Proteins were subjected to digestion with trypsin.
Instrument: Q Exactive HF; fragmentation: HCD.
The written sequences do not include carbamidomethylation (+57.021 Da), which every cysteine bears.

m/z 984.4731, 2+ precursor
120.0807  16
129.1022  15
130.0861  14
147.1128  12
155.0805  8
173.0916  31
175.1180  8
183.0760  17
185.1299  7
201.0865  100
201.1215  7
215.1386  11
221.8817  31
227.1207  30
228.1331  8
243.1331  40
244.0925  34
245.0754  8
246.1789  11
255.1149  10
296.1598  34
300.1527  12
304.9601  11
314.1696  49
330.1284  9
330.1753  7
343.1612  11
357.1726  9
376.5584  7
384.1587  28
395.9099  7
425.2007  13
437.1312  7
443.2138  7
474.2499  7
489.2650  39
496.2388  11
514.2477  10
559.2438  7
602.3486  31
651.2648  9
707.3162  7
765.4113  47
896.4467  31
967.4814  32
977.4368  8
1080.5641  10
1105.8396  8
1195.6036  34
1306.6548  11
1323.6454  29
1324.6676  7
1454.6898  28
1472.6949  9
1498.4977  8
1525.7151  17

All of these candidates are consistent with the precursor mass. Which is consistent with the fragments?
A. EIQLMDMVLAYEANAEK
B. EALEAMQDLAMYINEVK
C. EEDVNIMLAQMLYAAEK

Best fit: B
Match counts for b and y ions: 2 for A, 16 for B and 1 for C.

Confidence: confident
Peak annotations:
129.1022	y(1)-18
130.0861	y(1)-17
147.1128	y(1)
173.0916	a(2)
183.0760	b(2)-18
201.0865	b(2)
215.1386	LE-28 internal
228.1331	IN internal
243.1331	LE internal
244.0925	QD internal
246.1789	y(2)
296.1598	b(3)-18
300.1527	DLA internal
314.1696	b(3)
343.1612	NEV internal
357.1726	QDL internal
425.2007	b(4)-18
443.2138	b(4)
489.2650	y(4)
496.2388	b(5)-18
514.2477	b(5)
602.3486	y(5)
765.4113	y(6)
896.4467	y(7)
967.4814	y(8)
1080.5641	y(9)
1195.6036	y(10)
1306.6548	y(11)-17
1323.6454	y(11)
1454.6898	y(12)
1525.7151	y(13)